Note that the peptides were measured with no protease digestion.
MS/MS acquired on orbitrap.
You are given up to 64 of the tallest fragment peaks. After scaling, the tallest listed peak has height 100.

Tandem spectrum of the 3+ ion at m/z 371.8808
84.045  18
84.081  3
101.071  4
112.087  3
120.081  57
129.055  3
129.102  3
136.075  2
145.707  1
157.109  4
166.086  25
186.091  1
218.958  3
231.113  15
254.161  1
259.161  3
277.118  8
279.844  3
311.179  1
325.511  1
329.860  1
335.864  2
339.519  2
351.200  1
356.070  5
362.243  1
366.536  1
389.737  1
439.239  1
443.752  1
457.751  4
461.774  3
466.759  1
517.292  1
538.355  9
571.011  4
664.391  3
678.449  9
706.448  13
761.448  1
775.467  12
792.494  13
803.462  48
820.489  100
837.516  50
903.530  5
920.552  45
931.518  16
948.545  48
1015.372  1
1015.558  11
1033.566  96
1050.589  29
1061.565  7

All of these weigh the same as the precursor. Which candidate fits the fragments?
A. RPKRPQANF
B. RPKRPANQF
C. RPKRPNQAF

Candidate B, RPKRPANQF.

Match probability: 99%
Marked peaks: 820.489 is b7; 120.081 is imm. F; 948.545 is b8; 803.462 is b7-NH3; 920.552 is a8; 166.086 is y1; 84.045 is imm. Q-NH3; 931.518 is b8-NH3; 706.448 is b6; 792.494 is a7; 538.355 is b4; 678.449 is a6; 277.118 is y2-NH3; 101.071 is imm. Q; 112.087 is imm. R-NH3; 664.391 is int(PKRPAN); 84.081 is imm. K-NH3; 439.239 is int(RPAN); 254.161 is b2